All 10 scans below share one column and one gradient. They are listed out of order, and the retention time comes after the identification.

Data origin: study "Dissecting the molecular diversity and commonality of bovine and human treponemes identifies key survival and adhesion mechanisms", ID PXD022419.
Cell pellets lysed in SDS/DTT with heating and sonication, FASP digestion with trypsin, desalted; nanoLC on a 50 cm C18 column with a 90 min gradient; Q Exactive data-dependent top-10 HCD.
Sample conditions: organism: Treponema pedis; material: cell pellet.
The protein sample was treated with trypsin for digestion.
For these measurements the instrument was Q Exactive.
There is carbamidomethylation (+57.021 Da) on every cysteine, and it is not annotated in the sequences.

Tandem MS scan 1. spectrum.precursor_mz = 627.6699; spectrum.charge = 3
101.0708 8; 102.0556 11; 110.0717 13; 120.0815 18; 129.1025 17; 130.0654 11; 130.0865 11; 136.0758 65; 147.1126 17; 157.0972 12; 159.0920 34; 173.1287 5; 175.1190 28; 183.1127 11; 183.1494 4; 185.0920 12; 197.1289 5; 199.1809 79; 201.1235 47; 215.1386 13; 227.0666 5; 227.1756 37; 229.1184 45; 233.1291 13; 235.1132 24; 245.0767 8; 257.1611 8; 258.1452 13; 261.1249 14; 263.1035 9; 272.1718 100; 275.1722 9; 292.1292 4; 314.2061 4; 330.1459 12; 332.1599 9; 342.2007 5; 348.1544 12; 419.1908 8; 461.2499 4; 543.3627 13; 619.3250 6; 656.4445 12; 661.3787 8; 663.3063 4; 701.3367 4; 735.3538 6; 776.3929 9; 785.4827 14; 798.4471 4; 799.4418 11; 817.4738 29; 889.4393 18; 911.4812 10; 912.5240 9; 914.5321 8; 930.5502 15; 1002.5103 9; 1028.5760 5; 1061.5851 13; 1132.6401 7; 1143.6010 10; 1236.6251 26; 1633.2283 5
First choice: LLSPYAPHLGEELWQK
Reliability: 0.99
Matched peaks: immonium Q 101.0708; immonium E 102.0556; immonium H 110.0717; y1-H2O 129.1025; y1-NH3 130.0865; immonium Y 136.0758; y1 147.1126; immonium W 159.0920; a2 199.1809; b2 227.1756; y2-H2O 257.1611; y2-NH3 258.1452; y2 275.1722; b3 314.2061; int(SPY-H2O) 330.1459; int(PYA) 332.1599; int(SPY) 348.1544; int(SPYA) 419.1908; y3 461.2499; int(PHLGEE) 663.3063; y7 889.4393; y8 1002.5103; y10 1236.6251
Retention time: 57.2 min

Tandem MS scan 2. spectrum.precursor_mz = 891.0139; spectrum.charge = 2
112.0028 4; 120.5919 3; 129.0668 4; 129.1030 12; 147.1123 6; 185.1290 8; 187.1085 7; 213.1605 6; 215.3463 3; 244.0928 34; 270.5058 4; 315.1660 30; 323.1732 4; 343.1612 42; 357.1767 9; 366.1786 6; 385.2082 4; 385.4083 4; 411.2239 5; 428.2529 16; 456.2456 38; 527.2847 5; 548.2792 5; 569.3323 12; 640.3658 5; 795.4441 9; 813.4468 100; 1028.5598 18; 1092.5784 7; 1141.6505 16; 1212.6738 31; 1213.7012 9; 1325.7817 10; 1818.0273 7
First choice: GADVLIALSKPGPNTVTK
Reliability: 0.99
Matched peaks: b2 129.0668; y1-H2O 129.1030; y1 147.1123; int(IA) 185.1290; int(VL) 213.1605; b3 244.0928; a4 315.1660; b4 343.1612; int(PGPN) 366.1786; a5 428.2529; b5 456.2456; b6 569.3323; b7 640.3658; y8-H2O 795.4441; y8 813.4468; y10 1028.5598; y11 1141.6505; y12 1212.6738; y13 1325.7817
Retention time: 43.8 min

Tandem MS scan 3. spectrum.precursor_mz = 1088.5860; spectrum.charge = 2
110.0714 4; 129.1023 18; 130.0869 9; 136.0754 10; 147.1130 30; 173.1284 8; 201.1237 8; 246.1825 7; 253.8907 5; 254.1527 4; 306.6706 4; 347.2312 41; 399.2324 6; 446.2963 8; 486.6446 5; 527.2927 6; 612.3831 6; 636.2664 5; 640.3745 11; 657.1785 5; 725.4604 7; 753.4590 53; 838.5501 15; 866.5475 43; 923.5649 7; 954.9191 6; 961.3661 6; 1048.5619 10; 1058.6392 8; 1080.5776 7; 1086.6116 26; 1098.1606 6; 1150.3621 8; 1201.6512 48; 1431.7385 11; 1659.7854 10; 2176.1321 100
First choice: RIEQIILGYDTENNAVTVK
Reliability: 0.99
Matched peaks: y1-H2O 129.1023; y1-NH3 130.0869; immonium Y 136.0754; y1 147.1130; int(VT-CO) 173.1284; int(VT) 201.1237; y2 246.1825; y3 347.2312; b3 399.2324; y4 446.2963; b4 527.2927; a5 612.3831; b5 640.3745; a6 725.4604; b6 753.4590; a7 838.5501; b7 866.5475; b8 923.5649; a9 1058.6392; b9 1086.6116; b10 1201.6512; b12 1431.7385
Retention time: 50.6 min

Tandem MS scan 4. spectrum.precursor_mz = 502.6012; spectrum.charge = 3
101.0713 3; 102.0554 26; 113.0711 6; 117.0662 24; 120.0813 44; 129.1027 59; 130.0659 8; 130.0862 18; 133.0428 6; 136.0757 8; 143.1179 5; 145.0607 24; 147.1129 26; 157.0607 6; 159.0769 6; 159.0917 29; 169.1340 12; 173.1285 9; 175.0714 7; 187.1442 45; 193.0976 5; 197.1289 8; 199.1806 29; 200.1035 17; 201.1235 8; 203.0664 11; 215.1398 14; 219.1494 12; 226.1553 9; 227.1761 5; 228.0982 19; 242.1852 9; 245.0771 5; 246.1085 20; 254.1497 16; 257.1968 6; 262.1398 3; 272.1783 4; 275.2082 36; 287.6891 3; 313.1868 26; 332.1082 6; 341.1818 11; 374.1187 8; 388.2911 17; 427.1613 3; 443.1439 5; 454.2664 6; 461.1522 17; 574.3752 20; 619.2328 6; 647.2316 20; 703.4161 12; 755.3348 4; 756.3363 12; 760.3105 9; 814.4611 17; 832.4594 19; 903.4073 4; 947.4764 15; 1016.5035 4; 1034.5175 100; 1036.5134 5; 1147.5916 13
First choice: SGTLISDEEWIKK
Reliability: 0.99
Matched peaks: immonium E 102.0554; a2 117.0662; y1-H2O 129.1027; y1-NH3 130.0862; b2 145.0607; y1 147.1129; int(GT) 159.0769; immonium W 159.0917; int(IS-CO) 173.1285; int(SD-CO) 175.0714; int(TL-CO) 187.1442; int(TL-H2O) 197.1289; int(LI-CO) 199.1806; int(IS) 201.1235; int(SD) 203.0664; int(TL) 215.1398; int(LI) 227.1761; b3-H2O 228.0982; int(IK) 242.1852; int(DE) 245.0771; b3 246.1085; y2-H2O 257.1968; y2 275.2082; y4^2 287.6891; int(SDE) 332.1082; b4-H2O 341.1818; int(DEE) 374.1187; y3 388.2911; b5-H2O 454.2664; int(SDEE) 461.1522; y4 574.3752; y5 703.4161; y6 832.4594; y7 947.4764; y8-H2O 1016.5035; y8 1034.5175; y9 1147.5916
Retention time: 40.5 min

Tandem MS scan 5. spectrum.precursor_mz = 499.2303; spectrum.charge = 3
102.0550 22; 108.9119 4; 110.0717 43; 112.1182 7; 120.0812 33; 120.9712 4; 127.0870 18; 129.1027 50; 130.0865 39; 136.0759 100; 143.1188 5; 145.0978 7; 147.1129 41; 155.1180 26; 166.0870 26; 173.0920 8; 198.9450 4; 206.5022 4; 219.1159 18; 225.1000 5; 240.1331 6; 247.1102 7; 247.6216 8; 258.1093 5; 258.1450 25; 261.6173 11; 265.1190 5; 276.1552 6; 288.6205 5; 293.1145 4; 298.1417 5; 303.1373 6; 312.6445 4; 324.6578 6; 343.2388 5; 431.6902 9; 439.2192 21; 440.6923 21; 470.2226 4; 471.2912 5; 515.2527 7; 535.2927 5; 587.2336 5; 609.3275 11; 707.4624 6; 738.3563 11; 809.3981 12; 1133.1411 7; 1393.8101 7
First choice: M(+15.99)VDSHTAEGLYEK
Reliability: 0.99
Matched peaks: immonium E 102.0550; immonium H 110.0717; y1-H2O 129.1027; y1-NH3 130.0865; immonium Y 136.0759; int(TA-CO) 145.0978; y1 147.1129; int(TA) 173.0920; a2 219.1159; int(SH) 225.1000; b2 247.1102; int(AEG) 258.1093; y2-H2O 258.1450; int(YE-CO) 265.1190; y2 276.1552; int(YE) 293.1145; b3-CH4SO 298.1417; y3 439.2192; y9-H2O^2 515.2527; y5 609.3275; y6 738.3563; y7 809.3981
Retention time: 26.8 min

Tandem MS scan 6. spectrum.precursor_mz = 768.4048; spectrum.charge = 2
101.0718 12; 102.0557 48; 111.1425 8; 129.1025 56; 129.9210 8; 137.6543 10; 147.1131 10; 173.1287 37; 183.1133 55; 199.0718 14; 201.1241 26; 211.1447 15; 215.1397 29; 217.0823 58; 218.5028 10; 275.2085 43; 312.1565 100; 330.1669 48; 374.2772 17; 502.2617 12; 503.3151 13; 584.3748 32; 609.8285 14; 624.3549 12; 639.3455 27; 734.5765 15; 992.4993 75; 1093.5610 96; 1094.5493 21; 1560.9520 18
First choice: LSELTGMSVDEVKK
Reliability: 0.99
Matched peaks: immonium E 102.0557; y1-H2O 129.1025; y1 147.1131; a2 173.1287; b2-H2O 183.1133; int(SE-H2O) 199.0718; b2 201.1241; int(LT) 215.1397; int(SE) 217.0823; y2 275.2085; b3-H2O 312.1565; b3 330.1669; y3 374.2772; y4 503.3151; y10 1093.5610
Retention time: 35.4 min

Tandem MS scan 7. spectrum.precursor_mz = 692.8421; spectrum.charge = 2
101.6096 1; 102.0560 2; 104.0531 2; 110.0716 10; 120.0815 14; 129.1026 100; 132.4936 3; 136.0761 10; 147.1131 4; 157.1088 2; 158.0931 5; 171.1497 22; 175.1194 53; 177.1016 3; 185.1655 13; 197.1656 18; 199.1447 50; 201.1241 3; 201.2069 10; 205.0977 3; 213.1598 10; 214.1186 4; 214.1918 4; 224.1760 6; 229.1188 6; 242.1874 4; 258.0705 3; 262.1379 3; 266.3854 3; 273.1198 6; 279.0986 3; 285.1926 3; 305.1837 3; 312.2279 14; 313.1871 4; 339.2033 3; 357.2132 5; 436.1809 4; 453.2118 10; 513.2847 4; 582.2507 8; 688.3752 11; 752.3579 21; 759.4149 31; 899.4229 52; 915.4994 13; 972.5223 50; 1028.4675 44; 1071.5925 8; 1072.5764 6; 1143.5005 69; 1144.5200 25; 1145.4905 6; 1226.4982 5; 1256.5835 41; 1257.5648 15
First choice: KLDEFGIEYDR
Reliability: 0.99
Matched peaks: immonium E 102.0560; immonium F 120.0815; immonium Y 136.0761; y1-H2O 157.1088; y1-NH3 158.0931; y1 175.1194; int(FG-CO) 177.1016; int(LD-CO) 201.1241; int(FG) 205.0977; a2 214.1918; b2-H2O 224.1760; int(LD) 229.1188; b2 242.1874; y2-NH3 273.1198; int(YD) 279.0986; b3-H2O 339.2033; b3 357.2132; y3-NH3 436.1809; y3 453.2118; y4 582.2507; y6 752.3579; y7 899.4229; y8 1028.4675; y9 1143.5005; y10 1256.5835
Likely also present: VVIVGGVAGGASVAAR (2+), giving b2 199.1447; b3 312.2279; y8 688.3752; y9 759.4149; y11 915.4994; y12 972.5223; y13 1071.5925
Retention time: 41.6 min

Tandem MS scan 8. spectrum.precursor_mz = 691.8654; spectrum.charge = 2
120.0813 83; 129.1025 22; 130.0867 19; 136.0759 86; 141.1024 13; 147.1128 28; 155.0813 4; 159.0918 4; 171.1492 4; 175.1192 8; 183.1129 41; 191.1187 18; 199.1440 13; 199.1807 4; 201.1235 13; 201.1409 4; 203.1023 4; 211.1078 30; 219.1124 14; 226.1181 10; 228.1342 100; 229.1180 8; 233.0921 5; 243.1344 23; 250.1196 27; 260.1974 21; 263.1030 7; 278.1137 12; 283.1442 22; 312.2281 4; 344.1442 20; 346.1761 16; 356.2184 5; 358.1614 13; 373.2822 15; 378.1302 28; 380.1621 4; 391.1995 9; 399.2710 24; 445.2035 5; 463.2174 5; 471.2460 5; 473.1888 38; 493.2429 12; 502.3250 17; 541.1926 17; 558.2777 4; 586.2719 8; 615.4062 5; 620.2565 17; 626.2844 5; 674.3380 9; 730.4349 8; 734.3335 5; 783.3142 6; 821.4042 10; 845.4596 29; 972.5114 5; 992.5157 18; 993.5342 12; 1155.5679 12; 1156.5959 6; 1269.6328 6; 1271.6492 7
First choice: INYFDDIELIK
Reliability: 0.99
Matched peaks: immonium F 120.0813; y1-H2O 129.1025; y1-NH3 130.0867; immonium Y 136.0759; y1 147.1128; int(DI-CO) 201.1235; b2-NH3 211.1078; b2 228.1342; int(DI) 229.1180; int(IE) 243.1344; int(NY-CO) 250.1196; y2 260.1974; int(FD) 263.1030; int(NY) 278.1137; int(DDI) 344.1442; int(IEL) 356.2184; int(DIE) 358.1614; y3 373.2822; int(FDD) 378.1302; b3 391.1995; int(DIEL) 471.2460; int(DDIE) 473.1888; y4 502.3250; int(YFDD) 541.1926; y5 615.4062; y6 730.4349; y7 845.4596; y8 992.5157; y10 1269.6328
Retention time: 61.6 min

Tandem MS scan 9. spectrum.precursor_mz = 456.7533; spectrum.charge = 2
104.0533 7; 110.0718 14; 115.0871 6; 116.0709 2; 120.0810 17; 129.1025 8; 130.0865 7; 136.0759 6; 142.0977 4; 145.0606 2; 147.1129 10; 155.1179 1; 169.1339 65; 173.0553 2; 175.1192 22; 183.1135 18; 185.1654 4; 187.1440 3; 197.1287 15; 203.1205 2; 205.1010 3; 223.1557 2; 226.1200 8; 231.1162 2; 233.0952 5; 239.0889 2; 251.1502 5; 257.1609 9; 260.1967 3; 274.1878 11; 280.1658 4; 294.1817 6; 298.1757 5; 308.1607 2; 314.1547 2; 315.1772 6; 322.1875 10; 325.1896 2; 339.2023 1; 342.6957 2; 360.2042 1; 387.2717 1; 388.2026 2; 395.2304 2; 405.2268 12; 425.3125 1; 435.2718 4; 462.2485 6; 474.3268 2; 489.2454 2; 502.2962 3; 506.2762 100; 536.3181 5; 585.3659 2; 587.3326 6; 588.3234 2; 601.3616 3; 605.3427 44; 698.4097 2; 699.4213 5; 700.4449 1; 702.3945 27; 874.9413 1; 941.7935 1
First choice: (-17.03)-QVPVTMVR
Reliability: 0.99
Matched peaks: immonium M 104.0533; int(VP-CO) 169.1339; y1 175.1192; a2 183.1135; int(VP) 197.1287; int(MV-CO) 203.1205; int(TM-CO) 205.1010; int(MV) 231.1162; int(TM) 233.0952; y2-NH3 257.1609; y2 274.1878; a3 280.1658; int(PVT) 298.1757; b3 308.1607; y6-H2O^2 342.6957; y3-NH3 388.2026; y3 405.2268; y4-NH3 489.2454; y4 506.2762; y5-H2O 587.3326; y5-NH3 588.3234; y5 605.3427; y6 702.3945
Retention time: 49.3 min

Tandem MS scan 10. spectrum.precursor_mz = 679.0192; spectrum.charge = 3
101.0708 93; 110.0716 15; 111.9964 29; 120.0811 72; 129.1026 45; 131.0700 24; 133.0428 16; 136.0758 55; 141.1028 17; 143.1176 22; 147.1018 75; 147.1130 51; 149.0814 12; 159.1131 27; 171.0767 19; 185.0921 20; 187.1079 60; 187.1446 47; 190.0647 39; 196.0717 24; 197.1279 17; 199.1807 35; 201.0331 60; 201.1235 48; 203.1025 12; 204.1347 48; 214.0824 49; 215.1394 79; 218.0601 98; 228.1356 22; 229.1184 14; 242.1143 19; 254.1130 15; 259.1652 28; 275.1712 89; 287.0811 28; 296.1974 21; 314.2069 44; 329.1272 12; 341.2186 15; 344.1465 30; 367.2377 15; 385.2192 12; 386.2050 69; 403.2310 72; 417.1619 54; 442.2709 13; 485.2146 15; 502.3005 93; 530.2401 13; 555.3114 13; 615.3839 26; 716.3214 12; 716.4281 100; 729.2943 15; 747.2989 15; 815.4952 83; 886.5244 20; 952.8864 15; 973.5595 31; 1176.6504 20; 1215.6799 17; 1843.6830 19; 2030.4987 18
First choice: GCSVDDIITTSAVTLVQAGK
Reliability: 0.99
Matched peaks: immonium Q 101.0708; y1-H2O 129.1026; immonium C(cam) 133.0428; y1 147.1130; int(TT-H2O) 185.0921; y2-NH3 187.1079; int(IT-CO) 187.1446; a2 190.0647; int(IT-H2O) 197.1279; int(VT) 201.1235; int(TT) 203.1025; y2 204.1347; int(IT) 215.1394; b2 218.0601; int(VQ) 228.1356; int(DI) 229.1184; y3 275.1712; b3-H2O 287.0811; int(VTL-H2O) 296.1974; int(VTL) 314.2069; int(LVQ) 341.2186; int(DDI) 344.1465; y4-H2O 385.2192; y4-NH3 386.2050; y4 403.2310; int(SVDD) 417.1619; y5 502.3005; y6 615.3839; y7 716.4281; b7-H2O 729.2943; b7 747.2989; y8 815.4952; y10 973.5595
Retention time: 65.3 min